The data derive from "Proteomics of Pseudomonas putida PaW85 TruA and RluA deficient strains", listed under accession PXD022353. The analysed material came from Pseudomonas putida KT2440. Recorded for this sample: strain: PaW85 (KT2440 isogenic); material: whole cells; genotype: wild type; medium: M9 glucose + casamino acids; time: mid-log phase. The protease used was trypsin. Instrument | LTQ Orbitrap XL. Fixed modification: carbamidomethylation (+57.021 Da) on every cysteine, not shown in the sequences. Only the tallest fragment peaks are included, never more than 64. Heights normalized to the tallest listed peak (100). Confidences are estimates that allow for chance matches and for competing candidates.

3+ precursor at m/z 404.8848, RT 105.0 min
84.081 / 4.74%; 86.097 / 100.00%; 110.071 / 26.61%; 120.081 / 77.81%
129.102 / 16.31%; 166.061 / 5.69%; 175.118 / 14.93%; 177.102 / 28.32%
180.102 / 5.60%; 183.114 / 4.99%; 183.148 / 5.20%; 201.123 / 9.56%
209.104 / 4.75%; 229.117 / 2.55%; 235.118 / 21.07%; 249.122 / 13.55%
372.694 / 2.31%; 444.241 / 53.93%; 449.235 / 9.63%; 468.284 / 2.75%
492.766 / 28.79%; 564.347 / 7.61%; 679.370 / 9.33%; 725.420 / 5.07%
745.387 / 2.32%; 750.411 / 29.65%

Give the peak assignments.
| m/z | ion |
|---|---|
| 86.097 | imm(L/I) |
| 444.241 | y7(2+) |
| 750.411 | y6 |
| 492.766 | y8(2+) |
| 110.071 | imm(H) |
| 235.118 | internal PH |
| 175.118 | y1 |
| 201.123 | a2 |
| 679.370 | y5 |
| 564.347 | y4 |
| 209.104 | internal HA |
| 229.117 | b2 |

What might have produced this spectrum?
IDPHADLLYR
Estimated probability: 99%